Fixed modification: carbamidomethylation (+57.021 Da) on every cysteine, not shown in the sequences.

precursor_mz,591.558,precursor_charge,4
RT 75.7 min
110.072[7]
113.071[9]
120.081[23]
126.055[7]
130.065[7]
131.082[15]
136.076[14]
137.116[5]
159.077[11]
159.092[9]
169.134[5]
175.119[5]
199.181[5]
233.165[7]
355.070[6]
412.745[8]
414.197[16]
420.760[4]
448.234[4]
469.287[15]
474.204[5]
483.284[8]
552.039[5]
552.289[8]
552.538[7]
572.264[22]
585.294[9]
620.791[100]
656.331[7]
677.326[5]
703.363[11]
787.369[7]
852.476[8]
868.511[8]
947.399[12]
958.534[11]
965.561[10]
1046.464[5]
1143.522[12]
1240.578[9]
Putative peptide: GTPPPKVWFLPPVCMAHCIR [secure]
Modified residues: only the fixed ones
Chemical formula: C109H167N29O24S3
Theoretical neutral mass: 2362.1901 Da
Intensity explained: 69%
Backbone bonds with an ion: 11 of 19
Protein's organism: Homo sapiens
Measured neutral mass: 2362.203 Da
Order not fixed by the main ion series: G1-T2, P4-L10, C18-I19
Fragment assignments:
- immonium H, 110.072
- immonium F, 120.081
- a2+, 131.082
- b2+, 159.077
- immonium W, 159.092
- y1+, 175.119
- y10+++, 414.197
- y3+, 448.234
- y7++, 474.204
- y18++++, 552.039
- y18++++ 13C, 552.289
- y18++++ 13C2, 552.538
- y9++, 572.264
- y4+, 585.294
- y10++, 620.791
- y5+, 656.331
- y17+++, 703.363
- y6+, 787.369
- y7+, 947.399
- y8+, 1046.464
- y9+, 1143.522
- y10+, 1240.578

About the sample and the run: Origin (species): Homo sapiens. Conditions of this sample: extract: whole proteome; method: triplex SILAC (light/medium/heavy), basic reversed-phase fractionation, Q Exactive; silac mix: light DMSO, medium lenalidomide 1 uM, heavy lenalidomide 10 uM; fraction: 10. Digestion was done with trypsin. For these spectra the fragmentation method was HCD.